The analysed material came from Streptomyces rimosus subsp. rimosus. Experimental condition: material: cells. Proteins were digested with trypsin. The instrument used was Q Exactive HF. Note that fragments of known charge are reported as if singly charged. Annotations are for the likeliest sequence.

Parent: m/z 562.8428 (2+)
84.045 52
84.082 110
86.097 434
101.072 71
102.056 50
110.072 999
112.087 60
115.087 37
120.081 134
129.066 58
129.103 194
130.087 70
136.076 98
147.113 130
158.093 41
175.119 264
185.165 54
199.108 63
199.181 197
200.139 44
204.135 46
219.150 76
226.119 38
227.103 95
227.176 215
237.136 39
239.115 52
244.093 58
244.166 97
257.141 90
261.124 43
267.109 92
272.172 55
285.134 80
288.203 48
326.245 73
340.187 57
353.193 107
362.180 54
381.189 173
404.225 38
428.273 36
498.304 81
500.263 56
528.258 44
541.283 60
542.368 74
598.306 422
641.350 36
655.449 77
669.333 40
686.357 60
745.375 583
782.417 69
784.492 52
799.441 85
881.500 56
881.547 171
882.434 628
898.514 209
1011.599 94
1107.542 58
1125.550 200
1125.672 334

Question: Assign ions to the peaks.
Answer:
  175.119 y1 +R
  272.172 y2 +P
  428.273 y3 +R
  686.357 y5 +EE
  799.441 y6 +I
  898.514 y7 +V
  1011.599 y8 +L
  227.176 b2 +LL
  326.245 b3 +V
  158.093 y1-NH3
  669.333 y5-NH3
  782.417 y6-NH3
  199.181 a2
  84.045 immonium E-H2O
  86.097 immonium L/I
  102.056 immonium E
  112.087 immonium R-NH3

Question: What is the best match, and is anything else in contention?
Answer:
1) LLVIEERPR (99%)